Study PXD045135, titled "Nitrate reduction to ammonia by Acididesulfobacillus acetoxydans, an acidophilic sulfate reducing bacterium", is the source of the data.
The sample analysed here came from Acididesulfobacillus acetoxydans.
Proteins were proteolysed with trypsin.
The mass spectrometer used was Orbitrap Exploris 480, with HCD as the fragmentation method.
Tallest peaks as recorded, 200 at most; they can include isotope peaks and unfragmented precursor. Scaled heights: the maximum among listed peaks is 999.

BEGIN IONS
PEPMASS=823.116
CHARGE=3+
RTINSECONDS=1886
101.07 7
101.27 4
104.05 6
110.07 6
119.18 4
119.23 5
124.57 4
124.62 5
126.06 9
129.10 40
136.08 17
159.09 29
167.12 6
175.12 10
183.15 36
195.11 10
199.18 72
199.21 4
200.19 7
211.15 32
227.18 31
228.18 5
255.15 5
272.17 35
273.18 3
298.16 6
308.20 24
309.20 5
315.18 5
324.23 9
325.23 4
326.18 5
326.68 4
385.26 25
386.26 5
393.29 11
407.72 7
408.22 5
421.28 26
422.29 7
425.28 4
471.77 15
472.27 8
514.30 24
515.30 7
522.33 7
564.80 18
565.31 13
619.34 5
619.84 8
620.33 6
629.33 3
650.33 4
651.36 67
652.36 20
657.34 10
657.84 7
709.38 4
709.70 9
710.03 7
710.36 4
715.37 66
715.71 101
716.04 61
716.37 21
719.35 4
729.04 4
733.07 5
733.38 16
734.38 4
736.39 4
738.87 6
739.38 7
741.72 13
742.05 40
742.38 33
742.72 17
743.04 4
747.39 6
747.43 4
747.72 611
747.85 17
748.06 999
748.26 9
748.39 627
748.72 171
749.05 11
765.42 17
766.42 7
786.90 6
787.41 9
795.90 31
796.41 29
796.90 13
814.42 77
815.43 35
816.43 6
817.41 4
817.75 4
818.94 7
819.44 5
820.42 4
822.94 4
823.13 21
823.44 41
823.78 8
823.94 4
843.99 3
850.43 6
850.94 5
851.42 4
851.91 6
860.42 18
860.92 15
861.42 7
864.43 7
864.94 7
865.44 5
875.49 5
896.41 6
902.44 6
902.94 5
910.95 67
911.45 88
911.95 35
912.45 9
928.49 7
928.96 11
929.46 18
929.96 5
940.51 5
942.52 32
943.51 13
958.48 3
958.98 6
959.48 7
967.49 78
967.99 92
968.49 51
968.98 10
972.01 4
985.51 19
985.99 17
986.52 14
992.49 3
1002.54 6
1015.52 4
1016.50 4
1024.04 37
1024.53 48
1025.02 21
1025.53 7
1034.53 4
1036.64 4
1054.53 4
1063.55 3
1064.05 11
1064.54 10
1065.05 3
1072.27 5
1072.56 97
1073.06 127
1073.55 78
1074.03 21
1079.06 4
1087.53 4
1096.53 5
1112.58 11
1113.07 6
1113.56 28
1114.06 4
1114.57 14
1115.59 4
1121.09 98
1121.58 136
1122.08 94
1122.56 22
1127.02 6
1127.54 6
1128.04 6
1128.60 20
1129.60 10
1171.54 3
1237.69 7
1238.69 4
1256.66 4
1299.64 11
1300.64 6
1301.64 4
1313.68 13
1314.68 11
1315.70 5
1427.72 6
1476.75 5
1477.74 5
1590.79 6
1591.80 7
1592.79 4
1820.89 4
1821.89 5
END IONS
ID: LLPPIITENYGQWKYHEIPR (firm)
Modified residues: none
Chemical formula: C117H175N29O30
Calculated monoisotopic mass: 2466.3060 Da
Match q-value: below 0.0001
Protein: Sulfite reductase (NADPH) (DEACI_0669, A0A8S0X3E4)
Taxon: Acididesulfobacillus acetoxydans
Measured neutral mass: 2466.326 Da
Ions assigned:
175.12 y1
272.17 y2
385.26 y3
514.30 y4
651.36 y5
326.18 y5^2
814.42 y6
407.72 y6^2
942.52 y7
471.77 y7^2
1128.60 y8
564.80 y8^2
1256.66 y9
1313.68 y10
657.34 y10^2
1476.75 y11
738.87 y11^2
1590.79 y12
795.90 y12^2
860.42 y13^2
1820.89 y14
910.95 y14^2
967.49 y15^2
1024.04 y16^2
1072.56 y17^2
715.37 y17^3
1121.09 y18^2
747.72 y18^3
227.18 b2
324.23 b3
421.28 b4
255.15 y2-NH3
619.84 y9-H2O^2
620.33 y9-NH3^2
786.90 y12-H2O^2
851.91 y13-NH3^2
902.44 y14-NH3^2
958.48 y15-H2O^2
958.98 y15-NH3^2
1015.52 y16-NH3^2
1063.55 y17-H2O^2
1064.05 y17-NH3^2
1112.58 y18-NH3^2
818.94 b14-NH3^2
199.18 a2
393.29 a4
308.20 LPP internal
425.28 PIIT internal
522.33 PPIIT internal
101.07 immonium Q
110.07 immonium H
136.08 immonium Y
159.09 immonium W
200.19 a2 isotope
228.18 b2 isotope
273.18 y2 isotope
309.20 LPP internal isotope
325.23 b3 isotope
326.68 y5^2 isotope
386.26 y3 isotope
408.22 y6^2 isotope
422.29 b4 isotope
472.27 y7^2 isotope
515.30 y4 isotope
565.31 y8^2 isotope
652.36 y5 isotope
657.84 y10^2 isotope
715.71 y17^3 isotope
716.04 y17^3 2nd isotope
716.37 y17^3 3rd isotope
739.38 y11^2 isotope
748.06 y18^3 isotope
748.39 y18^3 2nd isotope
748.72 y18^3 3rd isotope
787.41 y12-H2O^2 isotope
796.41 y12^2 isotope
815.43 y6 isotope
816.43 y6 2nd isotope
819.44 b14-NH3^2 isotope
860.92 y13^2 isotope
861.42 y13^2 2nd isotope
902.94 y14-NH3^2 isotope
911.45 y14^2 isotope
911.95 y14^2 2nd isotope
912.45 y14^2 3rd isotope
943.51 y7 isotope
959.48 y15-NH3^2 isotope
967.99 y15^2 isotope
968.49 y15^2 2nd isotope
1073.06 y17^2 isotope
1113.07 y18-NH3^2 isotope
1121.58 y18^2 isotope
1122.08 y18^2 2nd isotope
1129.60 y8 isotope
1314.68 y10 isotope
1477.74 y11 isotope
1591.80 y12 isotope
1821.89 y14 isotope